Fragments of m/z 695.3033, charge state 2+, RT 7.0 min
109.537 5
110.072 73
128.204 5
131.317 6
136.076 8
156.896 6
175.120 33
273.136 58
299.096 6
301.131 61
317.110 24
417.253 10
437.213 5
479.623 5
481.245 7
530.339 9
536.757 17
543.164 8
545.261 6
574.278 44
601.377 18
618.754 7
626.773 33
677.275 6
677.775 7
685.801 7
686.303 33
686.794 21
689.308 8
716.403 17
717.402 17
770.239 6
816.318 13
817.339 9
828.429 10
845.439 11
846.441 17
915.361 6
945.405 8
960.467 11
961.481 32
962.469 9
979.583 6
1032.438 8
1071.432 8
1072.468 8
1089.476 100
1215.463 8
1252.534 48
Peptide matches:
#1 HYGSQQDHFDR (confidence 99%)
Elemental formula: C59H80N20O20
Calculated mass: 1388.5858 Da
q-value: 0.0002
Neutral mass: 1388.592 Da
Stretches of unproven order: F9-D10
Fragment ions:
- 175.120: y1+
- 437.213: y3+
- 574.278: y4+
- 689.308: y5+
- 945.405: y7+
- 1032.438: y8+
- 1089.476: y9+
- 1252.534: y10+
- 626.773: y10++
- 301.131: b2+
- 816.318: b7+
- 1215.463: b10+
- 273.136: a2+
- 686.303: p-H2O++
- 686.794: p-NH3++
- 110.072: imm H
- 136.076: imm Y

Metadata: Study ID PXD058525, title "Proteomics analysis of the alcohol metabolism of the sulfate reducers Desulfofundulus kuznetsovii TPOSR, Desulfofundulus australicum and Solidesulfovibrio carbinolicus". Conditions of this sample: material: cells; genotype: wild type; treatment: electron donor: ethanol; dose: 20 mM; medium: sulfate basal medium with cobalt and vitamin B12; time: mid-exponential phase. Digestion of the proteins employed trypsin. Setup: Orbitrap Exploris 480, HCD.